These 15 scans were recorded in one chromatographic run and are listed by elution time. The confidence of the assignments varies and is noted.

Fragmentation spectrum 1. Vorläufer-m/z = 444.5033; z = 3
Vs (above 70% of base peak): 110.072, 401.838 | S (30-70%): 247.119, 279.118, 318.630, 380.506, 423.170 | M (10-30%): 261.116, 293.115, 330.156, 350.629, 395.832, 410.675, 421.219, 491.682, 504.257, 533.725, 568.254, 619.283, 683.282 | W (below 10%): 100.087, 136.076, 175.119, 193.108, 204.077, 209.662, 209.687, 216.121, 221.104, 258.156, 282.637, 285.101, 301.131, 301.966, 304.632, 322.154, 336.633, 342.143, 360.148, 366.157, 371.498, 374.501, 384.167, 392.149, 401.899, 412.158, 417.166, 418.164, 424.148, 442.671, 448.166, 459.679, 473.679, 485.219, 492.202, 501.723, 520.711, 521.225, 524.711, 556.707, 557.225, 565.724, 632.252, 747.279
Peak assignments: 175.119 = y1 +R, 632.252 = y4 +MYM[Dioxidation], 747.279 = y5 +D, 442.671 = y6 2+ +H, 285.101 = b2 +HM[Oxidation], 448.166 = b3 +Y, 293.115 = b4 2+ +H, 350.629 = b5 2+ +D, 221.104 = b2-CH4SO, 384.167 = b3-CH4SO, 521.225 = b4-CH4SO, 423.170 = prec-CH4SO 3+, 110.072 = H immonium, 136.076 = Y immonium
Best hit: HM[Oxidation]YHDMYM[Dioxidation]R (prob. 0.20); HM[Oxidation]YHDM[Dioxidation]YMR (prob. 0.15)
Precursor neutral mass: 1330.488 Da

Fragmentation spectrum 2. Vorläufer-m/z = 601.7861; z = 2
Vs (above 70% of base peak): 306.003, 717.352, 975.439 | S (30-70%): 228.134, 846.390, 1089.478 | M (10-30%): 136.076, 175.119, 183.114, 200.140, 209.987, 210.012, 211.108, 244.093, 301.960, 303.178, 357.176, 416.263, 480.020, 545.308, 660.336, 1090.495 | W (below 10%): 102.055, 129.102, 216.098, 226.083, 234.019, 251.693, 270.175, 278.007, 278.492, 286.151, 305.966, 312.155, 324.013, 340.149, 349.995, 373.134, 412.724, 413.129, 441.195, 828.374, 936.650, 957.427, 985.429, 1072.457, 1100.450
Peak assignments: 175.119 = y1 +R, 303.178 = y2 +Q, 416.263 = y3 +I, 545.308 = y4 +E, 660.336 = y5 +D, 717.352 = y6 +G, 846.390 = y7 +E, 975.439 = y8 +E, 1089.478 = y9 +N, 228.134 = b2 +IN, 357.176 = b3 +E, 286.151 = y2-NH3, 828.374 = y7-H2O, 957.427 = y8-H2O, 1072.457 = y9-NH3, 211.108 = b2-NH3, 340.149 = b3-NH3, 200.140 = a2, 216.098 = NE-CO internal, 226.083 = NE-H2O internal, 244.093 = NE internal, 373.134 = NEE internal, 102.055 = E immonium
Best hit: INEEGDEIQR (prob. 0.99)
Mods: none
Precursor neutral mass: 1201.558 Da

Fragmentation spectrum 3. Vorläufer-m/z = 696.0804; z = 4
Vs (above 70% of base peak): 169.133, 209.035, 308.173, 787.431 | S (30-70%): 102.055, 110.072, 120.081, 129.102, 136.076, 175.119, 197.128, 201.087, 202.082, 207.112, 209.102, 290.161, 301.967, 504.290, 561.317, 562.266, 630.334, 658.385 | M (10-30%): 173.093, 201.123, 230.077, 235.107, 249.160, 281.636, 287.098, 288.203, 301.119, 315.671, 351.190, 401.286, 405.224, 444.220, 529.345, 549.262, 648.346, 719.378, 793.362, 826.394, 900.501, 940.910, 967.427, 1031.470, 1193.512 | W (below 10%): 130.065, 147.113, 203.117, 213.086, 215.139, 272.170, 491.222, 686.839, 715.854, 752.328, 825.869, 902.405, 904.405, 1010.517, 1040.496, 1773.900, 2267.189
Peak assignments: 175.119 = y1 +R, 288.203 = y2 +I, 401.286 = y3 +I, 529.345 = y4 +Q, 658.385 = y5 +E, 787.431 = y6 +E, 900.501 = y7 +I, 1031.470 = y16 2+, 209.102 = b2 +HA, 308.173 = b3 +V, 405.224 = b4 +P, 203.117 = b4 2+, 504.290 = b5 +V, 561.317 = b6 +G, 648.346 = b7 +S, 719.378 = b8 +A, 940.910 = b17 2+, 290.161 = b3-H2O, 630.334 = b7-H2O, 315.671 = b7-H2O 2+, 351.190 = b8-H2O 2+, 169.133 = VP-CO internal, 173.093 = AE-CO internal, 197.128 = VP internal, 201.087 = AE internal, 202.082 = ND-CO internal, 230.077 = ND internal, 102.055 = E immonium, 110.072 = H immonium, 136.076 = Y immonium
Best hit: HAVPVGSAENNM[Oxidation]QHYNDIEEQIIR via the M+1 peak (prob. 0.65); HAVPVGSAENNM[Oxidation]QHYN[Deamidated]DIEEQIIR (prob. 0.10); HAVPVGSAEN[Deamidated]NM[Oxidation]QHYNDIEEQIIR (prob. 0.05); HAVPVGSAENN[Deamidated]M[Oxidation]QHYNDIEEQIIR (prob. 0.05)
Precursor neutral mass: 2780.292 Da (M+1 peak)

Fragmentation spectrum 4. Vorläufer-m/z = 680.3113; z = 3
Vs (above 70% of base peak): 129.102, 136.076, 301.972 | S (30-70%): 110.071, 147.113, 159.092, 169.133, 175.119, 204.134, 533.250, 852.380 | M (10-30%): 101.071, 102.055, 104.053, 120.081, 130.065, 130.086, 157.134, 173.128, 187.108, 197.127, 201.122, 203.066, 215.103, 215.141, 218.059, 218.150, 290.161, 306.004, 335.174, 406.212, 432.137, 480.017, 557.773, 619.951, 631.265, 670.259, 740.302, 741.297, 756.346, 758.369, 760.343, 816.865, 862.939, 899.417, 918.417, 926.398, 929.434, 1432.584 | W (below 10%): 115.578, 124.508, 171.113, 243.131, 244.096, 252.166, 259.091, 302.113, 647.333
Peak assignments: 147.113 = y1 +K, 204.134 = y2 +G, 335.174 = y3 +M, 406.212 = y4 +A, 631.265 = b5, 557.773 = b9 2+, 816.865 = b13 2+, 852.380 = b14 2+ +A, 129.102 = y1-H2O, 130.086 = y1-NH3, 187.108 = y2-NH3, 760.343 = y13-NH3 2+, 102.055 = E immonium, 104.053 = M immonium
Best hit: RDETEVRLDEEMEAMGK via the M+1 peak (prob. 0.90)
Mods: none
Precursor neutral mass: 2037.912 Da (M+1 peak)

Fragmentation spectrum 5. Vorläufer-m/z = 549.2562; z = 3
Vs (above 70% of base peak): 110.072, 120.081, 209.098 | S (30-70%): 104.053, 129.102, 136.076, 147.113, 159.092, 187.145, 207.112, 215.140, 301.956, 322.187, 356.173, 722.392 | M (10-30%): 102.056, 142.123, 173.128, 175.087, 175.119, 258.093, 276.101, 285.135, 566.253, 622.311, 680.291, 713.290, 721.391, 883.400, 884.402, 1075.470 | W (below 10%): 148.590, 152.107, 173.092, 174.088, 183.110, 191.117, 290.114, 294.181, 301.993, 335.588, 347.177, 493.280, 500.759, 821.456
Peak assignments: 175.119 = y1 +R, 322.187 = y2 +F, 566.253 = y4 +DE, 713.290 = y5 +M[Oxidation], 680.291 = y10 2+, 215.140 = b2 +LT, 187.145 = a2, 356.173 = AFH internal, 102.056 = E immonium, 104.053 = M immonium, 110.072 = H immonium, 120.081 = F immonium
Best hit: LTAFHQSFM[Oxidation]DEFR via the M+1 peak (prob. 0.85)
Mods: oxidation on M9
Precursor neutral mass: 1644.747 Da (M+1 peak)

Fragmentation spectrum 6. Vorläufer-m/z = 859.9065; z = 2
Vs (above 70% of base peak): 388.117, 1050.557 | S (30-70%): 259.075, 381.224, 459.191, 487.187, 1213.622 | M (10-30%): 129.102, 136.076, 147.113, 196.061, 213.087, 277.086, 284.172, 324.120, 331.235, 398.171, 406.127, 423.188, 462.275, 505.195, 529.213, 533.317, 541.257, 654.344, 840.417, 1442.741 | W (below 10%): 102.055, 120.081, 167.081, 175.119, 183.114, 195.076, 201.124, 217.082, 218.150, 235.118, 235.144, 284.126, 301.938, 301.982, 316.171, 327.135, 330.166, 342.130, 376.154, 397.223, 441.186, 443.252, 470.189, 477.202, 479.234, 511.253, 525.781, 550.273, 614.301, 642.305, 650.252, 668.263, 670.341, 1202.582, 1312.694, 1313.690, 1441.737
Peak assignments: 147.113 = y1 +K, 284.172 = y2 +H, 381.224 = y3 +P, 541.257 = y4 +C[Carbamidomethyl], 654.344 = y5 +L, 840.417 = y6 +W, 1050.557 = y8 +PI, 525.781 = y8 2+, 1213.622 = y9 +Y, 1312.694 = y10 +V, 1441.737 = y11 +E, 277.086 = b2 +EM[Oxidation], 406.127 = b3 +E, 505.195 = b4 +V, 668.263 = b5 +Y, 129.102 = y1-H2O, 213.087 = b2-CH4SO, 259.075 = b2-H2O, 342.130 = b3-CH4SO, 388.117 = b3-H2O, 487.187 = b4-H2O, 650.252 = b5-H2O, 102.055 = a1, 477.202 = a4, 235.118 = PH internal, 376.154 = M[Oxidation]EV internal, 397.223 = PIW internal, 670.341 = PIWLC[Carbamidomethyl] internal, 136.076 = Y immonium, 1313.690 = y10 isotope, 1442.741 = y11 isotope
Best hit: EM[Oxidation]EVYPIWLC[Carbamidomethyl]PHK via the M+1 peak (prob. 0.99)
Mods: oxidation on M2 and carbamidomethylation on C10
Precursor neutral mass: 1717.798 Da (M+1 peak)

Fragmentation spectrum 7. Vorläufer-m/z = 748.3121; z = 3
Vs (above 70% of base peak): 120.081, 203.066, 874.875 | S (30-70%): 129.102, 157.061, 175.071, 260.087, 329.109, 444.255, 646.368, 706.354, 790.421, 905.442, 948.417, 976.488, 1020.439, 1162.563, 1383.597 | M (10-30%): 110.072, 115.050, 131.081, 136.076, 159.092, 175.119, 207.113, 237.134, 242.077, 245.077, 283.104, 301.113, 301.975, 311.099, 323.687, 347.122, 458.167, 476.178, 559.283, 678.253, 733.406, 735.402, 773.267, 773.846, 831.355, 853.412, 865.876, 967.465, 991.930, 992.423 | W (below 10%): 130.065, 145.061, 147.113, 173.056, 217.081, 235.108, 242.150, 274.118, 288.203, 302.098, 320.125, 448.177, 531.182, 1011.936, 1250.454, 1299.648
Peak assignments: 175.119 = y1 +R, 288.203 = y2 +L, 646.368 = y5 +PFN, 323.687 = y5 2+, 733.406 = y6 +S, 790.421 = y7 +G, 905.442 = y8 +D, 976.488 = y9 +A, 1162.563 = y10 +W, 1299.648 = y11 +H, 773.846 = y13 2+ +SC[Carbamidomethyl], 831.355 = y14 2+ +D, 874.875 = y15 2+ +S, 948.417 = y16 2+ +F, 991.930 = y17 2+ +S, 1020.439 = y18 2+ +G, 203.066 = b2 +SD, 260.087 = b3 +G, 347.122 = b4 +S, 865.876 = y15-H2O 2+, 1011.936 = y18-NH3 2+, 242.077 = b3-H2O, 329.109 = b4-H2O, 476.178 = b5-H2O, 175.071 = a2, 145.061 = GS internal, 173.056 = DG internal, 207.113 = SF-CO internal, 235.108 = SF internal, 110.072 = H immonium, 120.081 = F immonium, 159.092 = W immonium, 992.423 = y17 2+ isotope
Best hit: SDGSFSDSC[Carbamidomethyl]HWADGSPFNLR via the M+1 peak (prob. 0.99)
Mods: carbamidomethylation on C9
Precursor neutral mass: 2241.914 Da (M+1 peak)

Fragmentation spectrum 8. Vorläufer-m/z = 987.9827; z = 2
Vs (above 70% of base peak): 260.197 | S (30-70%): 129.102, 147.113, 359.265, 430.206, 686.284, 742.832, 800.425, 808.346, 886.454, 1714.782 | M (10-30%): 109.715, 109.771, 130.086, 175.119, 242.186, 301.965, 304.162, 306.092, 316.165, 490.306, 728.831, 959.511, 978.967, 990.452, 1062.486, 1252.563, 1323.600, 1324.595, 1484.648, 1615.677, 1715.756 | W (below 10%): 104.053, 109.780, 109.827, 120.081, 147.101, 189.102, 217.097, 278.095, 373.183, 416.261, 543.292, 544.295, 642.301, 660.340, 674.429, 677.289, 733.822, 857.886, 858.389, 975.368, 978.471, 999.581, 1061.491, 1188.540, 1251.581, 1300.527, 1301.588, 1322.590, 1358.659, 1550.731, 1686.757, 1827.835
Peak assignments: 147.113 = y1 +K, 260.197 = y2 +L, 359.265 = y3 +V, 490.306 = y4 +M, 674.429 = y6 +AL, 999.581 = y9 +PVE, 800.425 = y14 2+, 886.454 = y16 2+ +GD, 975.368 = b9, 1300.527 = b12 +PVE, 686.284 = b13 2+ +A, 1484.648 = b14 +L, 742.832 = b14 2+, 1615.677 = b15 +M, 808.346 = b15 2+, 1714.782 = b16 +V, 857.886 = b16 2+, 1827.835 = b17 +L, 129.102 = y1-H2O, 130.086 = y1-NH3, 242.186 = y2-H2O, 677.289 = b13-H2O 2+, 733.822 = b14-H2O 2+, 1686.757 = a16, 978.471 = prec-H2O 2+, 978.967 = prec-NH3 2+, 104.053 = M immonium, 858.389 = b16 2+ isotope
Best hit: SDGDGEEERPVEALMVLK via the M+1 peak (prob. 0.99)
Mods: none
Precursor neutral mass: 1973.951 Da (M+1 peak)

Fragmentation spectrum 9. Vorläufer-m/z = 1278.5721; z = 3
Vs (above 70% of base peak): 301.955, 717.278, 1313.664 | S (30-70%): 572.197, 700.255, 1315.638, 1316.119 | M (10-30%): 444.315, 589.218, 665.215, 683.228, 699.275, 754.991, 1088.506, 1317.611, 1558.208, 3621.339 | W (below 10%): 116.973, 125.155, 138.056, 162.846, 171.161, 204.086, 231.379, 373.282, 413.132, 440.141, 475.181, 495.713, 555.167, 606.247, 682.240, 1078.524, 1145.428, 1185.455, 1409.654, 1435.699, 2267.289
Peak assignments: 373.282 = y3 +LIK, 444.315 = y4 +A, 1088.506 = y21 2+, 1315.638 = y25 2+, 1558.208 = y29 2+, 475.181 = b5, 589.218 = b6 +N, 717.278 = b7 +Q, 572.197 = b6-NH3, 699.275 = b7-H2O, 700.255 = b7-NH3, 1185.455 = b11-NH3
Best hit: SGDTNNQPDSWPLEDGPHSDFTGPTSGC[Carbamidomethyl]TAC[Carbamidomethyl]VALIK via the M+2 peak (prob. 0.60)
Precursor neutral mass: 3832.694 Da (M+2 peak)

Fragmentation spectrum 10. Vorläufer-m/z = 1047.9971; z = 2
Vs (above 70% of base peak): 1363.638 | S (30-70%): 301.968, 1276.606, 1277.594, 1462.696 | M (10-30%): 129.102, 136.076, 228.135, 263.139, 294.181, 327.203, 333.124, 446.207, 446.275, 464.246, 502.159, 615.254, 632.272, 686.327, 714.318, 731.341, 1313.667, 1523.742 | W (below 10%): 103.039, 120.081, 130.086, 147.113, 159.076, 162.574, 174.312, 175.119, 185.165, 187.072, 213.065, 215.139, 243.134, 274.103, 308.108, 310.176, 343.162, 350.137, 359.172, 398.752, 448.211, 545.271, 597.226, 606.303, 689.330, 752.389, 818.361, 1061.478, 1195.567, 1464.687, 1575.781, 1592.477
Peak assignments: 147.113 = y1 +K, 446.275 = y3 +WI, 1276.606 = y11, 1363.638 = y12 +S, 1462.696 = y13 +V, 1575.781 = y14 +L, 187.072 = b2 +GE, 274.103 = b3 +S, 632.272 = b6 +MNL, 731.341 = b7 +V, 129.102 = y1-H2O, 130.086 = y1-NH3, 1061.478 = y9-NH3, 502.159 = b5-NH3, 714.318 = b7-NH3, 159.076 = a2, 228.135 = NL internal, 327.203 = NLV internal, 333.124 = SMN internal, 359.172 = MNL internal, 446.207 = SMNL internal
Best hit: GESMNLVSPTEDSSVDWIK via the M+1 peak (prob. 0.90)
Mods: none
Precursor neutral mass: 2093.980 Da (M+1 peak)

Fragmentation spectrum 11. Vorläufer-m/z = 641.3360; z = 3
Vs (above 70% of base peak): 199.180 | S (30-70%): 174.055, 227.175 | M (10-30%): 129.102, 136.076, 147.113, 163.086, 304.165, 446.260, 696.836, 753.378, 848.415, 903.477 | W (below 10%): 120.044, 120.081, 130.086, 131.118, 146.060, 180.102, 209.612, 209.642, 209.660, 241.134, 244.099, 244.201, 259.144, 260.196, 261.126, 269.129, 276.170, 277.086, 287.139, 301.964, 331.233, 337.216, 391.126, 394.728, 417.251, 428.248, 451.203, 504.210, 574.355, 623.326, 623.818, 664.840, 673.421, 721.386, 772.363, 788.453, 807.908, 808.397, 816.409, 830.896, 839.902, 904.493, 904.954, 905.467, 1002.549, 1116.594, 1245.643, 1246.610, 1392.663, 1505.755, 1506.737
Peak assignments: 147.113 = y1 +K, 260.196 = y2 +I, 331.233 = y3 +A, 446.260 = y4 +D, 574.355 = y5 +K, 673.421 = y6 +V, 337.216 = y6 2+, 788.453 = y7 +D, 394.728 = y7 2+, 903.477 = y8 +D, 1002.549 = y9 +V, 1116.594 = y10 +N, 1245.643 = y11 +E, 623.326 = y11 2+, 1392.663 = y12 +M[Oxidation], 696.836 = y12 2+, 1505.755 = y13 +L, 753.378 = y13 2+, 848.415 = y14 2+ +W[Trp->Kynurenin], 904.954 = y15 2+ +L, 227.175 = b2 +LL, 417.251 = b3 +W[Trp->Kynurenin], 129.102 = y1-H2O, 130.086 = y1-NH3, 428.248 = y4-H2O, 664.840 = y12-CH4SO 2+, 839.902 = y14-NH3 2+, 199.180 = a2, 261.126 = LM[Oxidation] internal, 276.170 = LW[Trp->Kynurenin]-CO internal, 277.086 = M[Oxidation]E internal, 304.165 = LW[Trp->Kynurenin] internal, 391.126 = M[Oxidation]EN internal, 451.203 = W[Trp->Kynurenin]LM[Oxidation] internal, 504.210 = LM[Oxidation]EN internal
Best hit: LLW[Trp->Kynurenin]LM[Oxidation]ENVDDVKDAIK (prob. 0.90)
Mods: oxidation to kynurenine on W3 and oxidation on M5
Precursor neutral mass: 1920.986 Da

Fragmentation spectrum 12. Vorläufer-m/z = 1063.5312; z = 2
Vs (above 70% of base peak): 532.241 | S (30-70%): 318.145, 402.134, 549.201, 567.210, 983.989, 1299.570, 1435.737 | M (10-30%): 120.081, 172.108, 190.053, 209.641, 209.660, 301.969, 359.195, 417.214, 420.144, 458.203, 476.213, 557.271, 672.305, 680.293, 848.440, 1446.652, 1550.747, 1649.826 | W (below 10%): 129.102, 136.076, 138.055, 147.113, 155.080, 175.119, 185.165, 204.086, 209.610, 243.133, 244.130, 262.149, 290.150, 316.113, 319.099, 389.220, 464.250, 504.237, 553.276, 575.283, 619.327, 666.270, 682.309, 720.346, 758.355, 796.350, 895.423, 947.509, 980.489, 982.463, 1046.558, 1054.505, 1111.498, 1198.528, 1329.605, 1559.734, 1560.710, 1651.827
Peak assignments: 147.113 = y1 +K, 619.327 = y5, 848.440 = y7 +TQ, 947.509 = y8 +V, 1046.558 = y9 +V, 1435.737 = y12 +PEY, 1550.747 = y13 +D, 1649.826 = y14 +V, 983.989 = y17 2+ +PGY, 476.213 = b5, 575.283 = b6 +V, 129.102 = y1-H2O, 359.195 = y3-H2O, 458.203 = b5-H2O, 557.271 = b6-H2O, 672.305 = b7-H2O, 1054.505 = prec-NH3 2+, 318.145 = PGY internal, 417.214 = PGYV internal, 532.241 = PGYVD internal, 136.076 = Y immonium
Best hit: GTPGYVDPEYVVTQELTEK via the M+1 peak (prob. 0.90)
Mods: none
Precursor neutral mass: 2125.048 Da (M+1 peak)

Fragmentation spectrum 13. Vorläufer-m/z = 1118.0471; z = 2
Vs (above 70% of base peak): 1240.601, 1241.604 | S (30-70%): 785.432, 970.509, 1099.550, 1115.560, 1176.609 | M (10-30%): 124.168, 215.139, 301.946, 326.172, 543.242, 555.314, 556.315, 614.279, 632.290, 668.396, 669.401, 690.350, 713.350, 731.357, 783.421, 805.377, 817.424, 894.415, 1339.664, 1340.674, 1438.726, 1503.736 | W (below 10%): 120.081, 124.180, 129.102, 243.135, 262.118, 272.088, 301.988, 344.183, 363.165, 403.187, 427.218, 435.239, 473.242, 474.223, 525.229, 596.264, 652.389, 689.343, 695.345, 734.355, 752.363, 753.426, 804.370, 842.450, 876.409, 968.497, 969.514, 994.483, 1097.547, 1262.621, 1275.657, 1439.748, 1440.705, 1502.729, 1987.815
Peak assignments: 435.239 = y3 +LM[Oxidation]R, 817.424 = y7, 1240.601 = y10 +PYY, 1339.664 = y11 +V, 1502.729 = y12 +Y, 403.187 = b4, 474.223 = b5 +A, 632.290 = b7 +SA, 731.357 = b8 +V, 894.415 = b9 +Y, 753.426 = y7-CH4SO, 1176.609 = y10-CH4SO, 272.088 = b3-H2O, 543.242 = b6-H2O, 614.279 = b7-H2O, 713.350 = b8-H2O, 876.409 = b9-H2O, 1241.604 = y10 isotope, 1340.674 = y11 isotope, 1503.736 = y12 isotope
Best hit: DSSLASAVYVPYYPGLDLM[Oxidation]R via the M+2 peak (prob. 0.90)
Mods: oxidation on M19
Precursor neutral mass: 2234.080 Da (M+2 peak)

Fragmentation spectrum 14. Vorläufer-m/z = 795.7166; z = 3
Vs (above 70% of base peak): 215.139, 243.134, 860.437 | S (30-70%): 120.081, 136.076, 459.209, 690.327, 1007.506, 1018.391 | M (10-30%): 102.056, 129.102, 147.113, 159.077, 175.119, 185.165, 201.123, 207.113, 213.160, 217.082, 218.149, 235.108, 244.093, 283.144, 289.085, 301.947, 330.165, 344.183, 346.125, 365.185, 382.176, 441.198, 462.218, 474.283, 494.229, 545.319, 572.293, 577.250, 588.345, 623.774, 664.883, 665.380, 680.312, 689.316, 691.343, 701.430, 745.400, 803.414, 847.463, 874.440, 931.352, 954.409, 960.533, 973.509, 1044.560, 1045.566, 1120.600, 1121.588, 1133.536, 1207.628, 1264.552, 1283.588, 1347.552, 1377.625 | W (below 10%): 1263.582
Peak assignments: 147.113 = y1 +K, 218.149 = y2 +A, 462.218 = y4 +ED, 577.250 = y5 +D, 690.327 = y6 +I, 803.414 = y7 +L, 860.437 = y8 +G, 1007.506 = y9 +F, 1120.600 = y10 +L, 159.077 = b2 +GT, 1264.552 = b12, 1377.625 = b13 +L, 689.316 = b13 2+, 129.102 = y1-H2O, 201.123 = y2-NH3, 680.312 = b7-NH3, 623.774 = b12-H2O 2+, 102.056 = E immonium, 120.081 = F immonium, 136.076 = Y immonium
Best hit: GTPMRPGAM[Oxidation]DAYLFGLIDEDAK via the M+1 peak (prob. 0.70); GTPM[Oxidation]RPGAMDAYLFGLIDEDAK via the M+1 peak (prob. 0.20)
Precursor neutral mass: 2384.128 Da (M+1 peak)

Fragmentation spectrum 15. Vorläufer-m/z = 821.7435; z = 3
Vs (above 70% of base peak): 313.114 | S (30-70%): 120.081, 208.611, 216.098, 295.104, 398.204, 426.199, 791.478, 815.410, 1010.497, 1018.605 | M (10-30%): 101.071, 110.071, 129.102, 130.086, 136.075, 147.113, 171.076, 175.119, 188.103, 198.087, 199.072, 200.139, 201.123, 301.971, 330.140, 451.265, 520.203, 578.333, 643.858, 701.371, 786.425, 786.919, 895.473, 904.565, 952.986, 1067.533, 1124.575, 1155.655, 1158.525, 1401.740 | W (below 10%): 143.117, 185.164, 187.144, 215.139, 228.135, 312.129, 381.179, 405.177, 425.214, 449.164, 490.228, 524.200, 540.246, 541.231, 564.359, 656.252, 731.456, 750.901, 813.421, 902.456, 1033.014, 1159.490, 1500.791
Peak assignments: 175.119 = y1 +R, 451.265 = y3 +YL, 564.359 = y4 +I, 791.478 = y6 +NL, 904.565 = y7 +I, 1018.605 = y8 +N, 1155.655 = y9 +H, 578.333 = y9 2+, 643.858 = y10 2+ +M, 1401.740 = y11 +D, 701.371 = y11 2+, 1500.791 = y12 +V, 750.901 = y12 2+, 786.425 = y13 2+ +A, 895.473 = y15 2+ +FA, 952.986 = y16 2+ +D, 1010.497 = y17 2+ +D, 216.098 = b2 +QS, 330.140 = b3 +N, 813.421 = y14-NH3 2+, 198.087 = b2-H2O, 199.072 = b2-NH3, 312.129 = b3-H2O, 313.114 = b3-NH3, 425.214 = b4-H2O, 426.199 = b4-NH3, 540.246 = b5-H2O, 541.231 = b5-NH3, 656.252 = b6-NH3, 1158.525 = b11-H2O, 1159.490 = b11-NH3, 101.071 = a1, 188.103 = a2, 815.410 = prec-H2O 3+, 200.139 = NL-CO internal, 228.135 = NL internal, 405.177 = DFAA internal, 449.164 = DDFA internal, 110.071 = H immonium, 120.081 = F immonium, 136.075 = Y immonium
Best hit: QSNLDDFAAVDMHNINLIYLR via the M+1 peak (prob. 0.99)
Mods: none
Precursor neutral mass: 2462.209 Da (M+1 peak)

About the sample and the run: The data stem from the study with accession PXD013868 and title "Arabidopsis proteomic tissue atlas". Derived from Arabidopsis thaliana. The sample: strain: Columbia-0; genotype: wild type. Digestion protease: trypsin. The instrument was Q Exactive HF, and the fragmentation method was HCD.